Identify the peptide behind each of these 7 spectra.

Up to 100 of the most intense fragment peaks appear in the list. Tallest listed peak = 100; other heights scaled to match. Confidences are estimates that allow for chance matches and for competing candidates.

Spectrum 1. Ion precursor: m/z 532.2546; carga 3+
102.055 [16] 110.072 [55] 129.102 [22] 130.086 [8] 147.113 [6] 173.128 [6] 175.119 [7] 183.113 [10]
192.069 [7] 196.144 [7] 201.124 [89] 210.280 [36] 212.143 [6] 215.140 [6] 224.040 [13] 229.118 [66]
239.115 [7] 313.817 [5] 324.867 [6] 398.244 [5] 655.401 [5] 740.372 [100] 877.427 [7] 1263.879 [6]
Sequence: VEVSSDTHPFYTGR
Probability correct: 90%
Identified fragments:
  102.055 imm E
  110.072 imm H
  175.119 y1
  201.124 a2
  229.118 b2
  239.115 TH internal
  740.372 y6
  877.427 y7

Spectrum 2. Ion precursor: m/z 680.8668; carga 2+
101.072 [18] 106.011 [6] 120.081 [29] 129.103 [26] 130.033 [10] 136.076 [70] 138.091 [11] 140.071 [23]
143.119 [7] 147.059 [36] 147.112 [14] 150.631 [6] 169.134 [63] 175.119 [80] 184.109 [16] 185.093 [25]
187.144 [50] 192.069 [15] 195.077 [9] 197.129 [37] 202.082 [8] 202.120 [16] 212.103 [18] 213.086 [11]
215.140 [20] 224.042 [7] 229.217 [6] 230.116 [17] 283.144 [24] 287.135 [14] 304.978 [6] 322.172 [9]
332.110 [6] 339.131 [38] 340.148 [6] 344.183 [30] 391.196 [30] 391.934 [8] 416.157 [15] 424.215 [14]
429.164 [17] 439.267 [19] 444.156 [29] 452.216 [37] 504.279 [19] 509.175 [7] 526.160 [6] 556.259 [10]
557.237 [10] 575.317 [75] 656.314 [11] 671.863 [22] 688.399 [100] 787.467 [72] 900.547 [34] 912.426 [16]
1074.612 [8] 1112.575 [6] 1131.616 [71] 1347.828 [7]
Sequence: QTGC[+71.0371]LVIAISER
Probability correct: 90%
Identified fragments:
  101.072 a1
  175.119 y1
  202.120 a2
  212.103 b2-H2O
  213.086 b2-NH3
  230.116 b2
  287.135 b3
  391.196 y3
  444.156 b4-NH3
  504.279 y4
  556.259 b5-H2O
  557.237 b5-NH3
  575.317 y5
  656.314 b6-NH3
  671.863 prec-H2O(2+)
  688.399 y6
  787.467 y7
  900.547 y8
  1074.612 y9
  1131.616 y10

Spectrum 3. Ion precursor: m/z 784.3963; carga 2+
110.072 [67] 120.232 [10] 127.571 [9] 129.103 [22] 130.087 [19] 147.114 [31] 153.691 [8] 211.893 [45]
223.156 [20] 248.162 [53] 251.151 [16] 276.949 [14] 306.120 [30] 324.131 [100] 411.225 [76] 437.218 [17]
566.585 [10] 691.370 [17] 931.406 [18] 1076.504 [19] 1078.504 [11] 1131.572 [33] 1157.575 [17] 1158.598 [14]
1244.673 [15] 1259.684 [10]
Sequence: GEHINDQHIIYTK
Probability correct: 99%
Identified fragments:
  110.072 imm H
  129.103 y1-H2O
  130.087 y1-NH3
  147.114 y1
  223.156 HI-CO internal
  248.162 y2
  251.151 HI internal
  306.120 b3-H2O
  324.131 b3
  411.225 y3
  437.218 b4
  691.370 y11(2+)
  931.406 b8
  1131.572 y9
  1157.575 b10
  1244.673 y10

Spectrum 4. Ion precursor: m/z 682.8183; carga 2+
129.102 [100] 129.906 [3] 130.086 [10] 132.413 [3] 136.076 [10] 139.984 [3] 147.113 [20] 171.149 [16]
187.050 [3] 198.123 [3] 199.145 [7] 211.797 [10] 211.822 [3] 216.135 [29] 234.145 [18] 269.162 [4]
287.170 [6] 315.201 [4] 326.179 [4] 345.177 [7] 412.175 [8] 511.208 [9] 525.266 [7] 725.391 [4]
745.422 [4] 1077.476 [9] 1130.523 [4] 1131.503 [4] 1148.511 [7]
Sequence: KSEDDETREQK
Probability correct: 90%
Identified fragments:
  129.102 y1-H2O
  130.086 y1-NH3
  147.113 y1
  198.123 b2-H2O
  216.135 b2
  345.177 b3
  1131.503 y9-H2O

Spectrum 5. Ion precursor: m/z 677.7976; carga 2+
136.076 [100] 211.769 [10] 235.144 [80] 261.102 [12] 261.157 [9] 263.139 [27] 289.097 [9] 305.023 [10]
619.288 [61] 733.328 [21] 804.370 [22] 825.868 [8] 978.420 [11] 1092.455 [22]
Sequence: YVNC[+71.0371]ANPSC[+71.0371]NK
Probability correct: 90%
Identified fragments:
  136.076 imm Y
  235.144 a2
  261.102 NC[+71.0371]-CO internal
  261.157 y2
  263.139 b2
  289.097 NC[+71.0371] internal
  619.288 y5
  733.328 y6
  804.370 y7
  978.420 y8
  1092.455 y9

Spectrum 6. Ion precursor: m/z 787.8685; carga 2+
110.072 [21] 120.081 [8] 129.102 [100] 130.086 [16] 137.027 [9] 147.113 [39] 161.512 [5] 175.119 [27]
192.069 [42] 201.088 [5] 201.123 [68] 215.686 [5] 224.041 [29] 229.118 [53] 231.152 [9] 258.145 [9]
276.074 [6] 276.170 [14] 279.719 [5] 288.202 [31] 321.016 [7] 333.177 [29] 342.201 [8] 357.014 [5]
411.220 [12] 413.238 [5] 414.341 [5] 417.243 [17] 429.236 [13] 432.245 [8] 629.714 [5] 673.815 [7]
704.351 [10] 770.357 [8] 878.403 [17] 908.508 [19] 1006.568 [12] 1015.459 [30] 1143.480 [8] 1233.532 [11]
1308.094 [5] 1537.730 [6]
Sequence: DILSMHC[+71.0371]SANVGEK
Probability correct: 90%
Identified fragments:
  110.072 imm H
  129.102 y1-H2O
  130.086 y1-NH3
  147.113 y1
  201.123 a2
  229.118 b2
  258.145 y2-H2O
  333.177 y3
  342.201 b3
  411.220 b4-H2O
  429.236 b4
  432.245 y4
  673.815 y12(2+)
  704.351 y7
  878.403 y8
  1015.459 y9
  1143.480 b10
  1233.532 y11

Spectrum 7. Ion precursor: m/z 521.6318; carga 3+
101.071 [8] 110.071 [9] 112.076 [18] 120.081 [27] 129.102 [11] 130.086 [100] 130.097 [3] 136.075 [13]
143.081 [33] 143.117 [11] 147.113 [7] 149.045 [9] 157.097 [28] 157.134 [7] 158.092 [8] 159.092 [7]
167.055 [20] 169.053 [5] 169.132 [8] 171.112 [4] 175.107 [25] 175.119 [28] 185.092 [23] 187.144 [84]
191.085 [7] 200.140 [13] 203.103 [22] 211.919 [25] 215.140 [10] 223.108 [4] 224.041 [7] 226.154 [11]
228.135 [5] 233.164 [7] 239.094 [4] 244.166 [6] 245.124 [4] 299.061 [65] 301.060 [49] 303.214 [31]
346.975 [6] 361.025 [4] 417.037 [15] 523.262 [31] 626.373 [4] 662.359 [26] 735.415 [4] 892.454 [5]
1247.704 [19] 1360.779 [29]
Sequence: TTLGLRWLVNYAR
Probability correct: 90%
Identified fragments:
  136.075 imm Y
  158.092 y1-NH3
  159.092 imm W
  175.107 a2
  175.119 y1
  185.092 b2-H2O
  203.103 b2
  523.262 y4
  735.415 y6
  1247.704 y10
  1360.779 y11

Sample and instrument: Sample origin: Bacillus subtilis subsp. subtilis str. 168. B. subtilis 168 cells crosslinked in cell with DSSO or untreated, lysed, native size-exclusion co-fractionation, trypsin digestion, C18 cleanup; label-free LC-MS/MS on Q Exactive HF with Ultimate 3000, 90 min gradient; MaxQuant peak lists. The protein sample was treated with trypsin for digestion.